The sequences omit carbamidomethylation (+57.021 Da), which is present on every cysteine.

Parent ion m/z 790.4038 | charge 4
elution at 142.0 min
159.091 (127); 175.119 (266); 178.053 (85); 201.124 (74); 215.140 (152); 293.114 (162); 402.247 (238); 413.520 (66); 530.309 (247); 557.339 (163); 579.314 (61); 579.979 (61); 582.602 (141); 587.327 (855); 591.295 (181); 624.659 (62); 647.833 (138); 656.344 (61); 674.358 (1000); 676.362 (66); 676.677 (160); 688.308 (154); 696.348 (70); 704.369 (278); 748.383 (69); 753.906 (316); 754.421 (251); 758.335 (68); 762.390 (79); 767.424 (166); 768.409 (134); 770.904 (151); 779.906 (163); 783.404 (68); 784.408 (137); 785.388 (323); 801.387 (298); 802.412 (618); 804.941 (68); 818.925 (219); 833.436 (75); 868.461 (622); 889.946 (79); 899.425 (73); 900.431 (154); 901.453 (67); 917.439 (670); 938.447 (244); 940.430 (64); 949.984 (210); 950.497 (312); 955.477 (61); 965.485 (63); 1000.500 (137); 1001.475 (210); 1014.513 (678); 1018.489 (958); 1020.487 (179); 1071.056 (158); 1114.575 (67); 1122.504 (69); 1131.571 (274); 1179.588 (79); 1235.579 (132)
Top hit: CLREEIHKDLLVTGAYEITDQSGGAGGLR
Match confidence: 99%
Modified residues: only the fixed ones
Precursor error: +1.1 ppm
Bond coverage: 18 of 28
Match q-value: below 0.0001
Observed mass: 3157.586 Da
Stretches of unproven order: C1-E5, K8-D9, T13-A15, G24-A25, G26-L28
Peaks accounted for: 175.119: y1 | 201.124: internal VT | 215.140: internal IT | 293.114: internal YE | 402.247: y4 | 530.309: y6 | 579.314: b15^3 | 587.327: y7 | 591.295: b9^2 | 647.833: b10^2 | 656.344: y8-H2O | 674.358: y8 | 676.677: b17^3 | 688.308: b5 | 704.369: b11^2 | 753.906: b12^2 | 784.408: y9-H2O | 785.388: y9-NH3 | 801.387: b6 | 802.412: y9 | 868.461: b15^2 | 899.425: y10-H2O | 900.431: y10-NH3 | 917.439: y10 | 938.447: b7 | 949.984: b16^2 | 1001.475: y11-NH3 | 1014.513: b17^2 | 1018.489: y11 | 1071.056: b18^2 | 1131.571: y12 | 1179.588: y23^2

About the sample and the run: The sample originates from Mus musculus. Sample details: strain: conditionally immortalized mouse podocyte line; material: differentiated podocytes (cultured cells); treatment: dasatinib; dose: 2 µM; time: 1 h treatment; extract: phosphotyrosine immunoprecipitation, in-gel trypsin digest. Protein digestion was performed with trypsin. The experiment used Q Exactive as its mass spectrometer.